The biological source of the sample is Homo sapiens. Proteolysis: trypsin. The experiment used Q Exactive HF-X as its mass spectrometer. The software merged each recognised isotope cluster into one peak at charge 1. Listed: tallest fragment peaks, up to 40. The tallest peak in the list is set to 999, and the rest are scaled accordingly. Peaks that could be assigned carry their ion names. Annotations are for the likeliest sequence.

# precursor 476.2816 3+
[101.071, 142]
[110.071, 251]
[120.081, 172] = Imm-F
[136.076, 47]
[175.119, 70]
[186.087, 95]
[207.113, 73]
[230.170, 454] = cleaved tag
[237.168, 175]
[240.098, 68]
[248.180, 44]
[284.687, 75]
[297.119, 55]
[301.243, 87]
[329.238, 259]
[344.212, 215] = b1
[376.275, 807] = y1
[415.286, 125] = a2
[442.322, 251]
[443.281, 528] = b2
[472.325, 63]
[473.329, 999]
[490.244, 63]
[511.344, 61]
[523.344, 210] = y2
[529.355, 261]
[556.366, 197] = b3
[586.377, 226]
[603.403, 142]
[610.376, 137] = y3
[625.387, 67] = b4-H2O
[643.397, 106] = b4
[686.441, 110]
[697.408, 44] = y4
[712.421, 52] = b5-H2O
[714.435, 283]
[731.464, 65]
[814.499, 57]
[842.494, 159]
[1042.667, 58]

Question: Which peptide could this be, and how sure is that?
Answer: [+229.1629]-NVISSSSFK[+229.1629] [99%]

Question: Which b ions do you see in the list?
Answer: b1, b2, b3 and b4.